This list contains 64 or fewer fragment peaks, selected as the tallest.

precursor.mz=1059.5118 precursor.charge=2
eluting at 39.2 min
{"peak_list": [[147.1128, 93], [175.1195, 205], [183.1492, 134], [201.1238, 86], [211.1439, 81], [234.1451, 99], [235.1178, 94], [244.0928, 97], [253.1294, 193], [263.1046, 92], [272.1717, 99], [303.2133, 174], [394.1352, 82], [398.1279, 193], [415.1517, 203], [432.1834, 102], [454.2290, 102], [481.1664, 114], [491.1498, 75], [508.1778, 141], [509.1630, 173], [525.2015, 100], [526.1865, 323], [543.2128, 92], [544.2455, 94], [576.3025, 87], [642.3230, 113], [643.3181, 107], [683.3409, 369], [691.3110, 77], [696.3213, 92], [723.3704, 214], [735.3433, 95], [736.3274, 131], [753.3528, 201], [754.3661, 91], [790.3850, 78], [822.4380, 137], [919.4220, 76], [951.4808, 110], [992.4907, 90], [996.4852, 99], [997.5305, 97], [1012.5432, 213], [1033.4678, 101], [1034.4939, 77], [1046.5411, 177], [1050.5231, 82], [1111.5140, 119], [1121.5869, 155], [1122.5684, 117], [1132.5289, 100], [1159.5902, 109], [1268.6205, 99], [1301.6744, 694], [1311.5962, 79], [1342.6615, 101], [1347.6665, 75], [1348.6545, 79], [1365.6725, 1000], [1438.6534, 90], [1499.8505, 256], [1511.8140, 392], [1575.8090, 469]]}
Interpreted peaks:
  147.11 y1
  183.15 int. PI-CO
  211.14 int. PI
  234.15 y2
  244.09 b3
  398.13 b5-NH3
  525.20 b6-H2O
  526.19 b6-NH3
  543.21 b6
  544.25 int. PM(+15.99)GLE
  576.30 y5
  683.34 y12++
  723.37 y6
  735.34 b8-H2O
  736.33 b8-NH3
  753.35 b8
  822.44 y7
  951.48 y8
  1121.59 y10
  1268.62 y11
  1301.67 y12-CH4SO
  1347.67 y12-H2O
  1348.65 y12-NH3
  1365.67 y12
  1511.81 y14-CH4SO
  1575.81 y14
Proposed sequence: GADNGQPIPM(+15.99)GLEVFENVSK
Estimated probability: 99%
Calculated mass: 2117.0099 Da
Precursor error: -0.4 ppm
Cleavages seen: 11 of 19
Residues whose order the peaks leave open: G1-D3, N4-Q6, P7-I8, G11-L12, E16-V18

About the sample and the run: Sample origin: Pocillopora acuta. Sample conditions: material: whole larvae (pool of 10); time: planula larva. The digest was prepared with trypsin. Instrument = Q Exactive HF; fragmentation = HCD.